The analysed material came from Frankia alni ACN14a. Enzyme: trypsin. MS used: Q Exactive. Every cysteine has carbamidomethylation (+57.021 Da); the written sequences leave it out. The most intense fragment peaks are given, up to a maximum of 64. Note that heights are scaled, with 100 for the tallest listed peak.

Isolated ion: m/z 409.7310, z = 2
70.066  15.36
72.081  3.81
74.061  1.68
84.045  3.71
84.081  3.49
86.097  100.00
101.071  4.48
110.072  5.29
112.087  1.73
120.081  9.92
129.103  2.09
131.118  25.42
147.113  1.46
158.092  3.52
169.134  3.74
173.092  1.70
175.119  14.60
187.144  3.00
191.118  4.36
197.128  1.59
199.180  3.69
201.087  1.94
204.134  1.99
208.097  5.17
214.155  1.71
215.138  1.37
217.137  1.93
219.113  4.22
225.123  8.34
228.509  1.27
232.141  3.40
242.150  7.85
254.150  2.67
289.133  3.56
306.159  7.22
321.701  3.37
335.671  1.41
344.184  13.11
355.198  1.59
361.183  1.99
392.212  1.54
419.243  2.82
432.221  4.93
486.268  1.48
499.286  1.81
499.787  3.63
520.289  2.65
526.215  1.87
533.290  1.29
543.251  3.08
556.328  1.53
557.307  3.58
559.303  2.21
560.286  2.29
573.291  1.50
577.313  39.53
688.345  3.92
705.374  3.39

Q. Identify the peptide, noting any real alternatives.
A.
* LQGTLMR (99%)

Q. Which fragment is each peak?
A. T immonium (74.061) | Q-17 immonium (84.045) | L/I immonium (86.097) | Q immonium (101.071) | R-17 immonium (112.087) | y(1)-17 (158.092) | y(1) (175.119) | a(2) (214.155) | b(2)-17 (225.123) | b(2) (242.150) | y(2)-17 (289.133) | y(2) (306.159) | y(6)-18^2+ (344.184) | y(3) (419.243) | y(4) (520.289) | y(5)-18 (559.303) | y(5)-17 (560.286) | y(5) (577.313) | y(6)-17 (688.345) | y(6) (705.374)
Likely also present: TLRDALQAEGR/3 at m/z 410.56, with b(2) (215.138) | y(2) (232.141) | y(3) (361.183) | y(4) (432.221) | b(4) (486.268) | b(5) (557.307)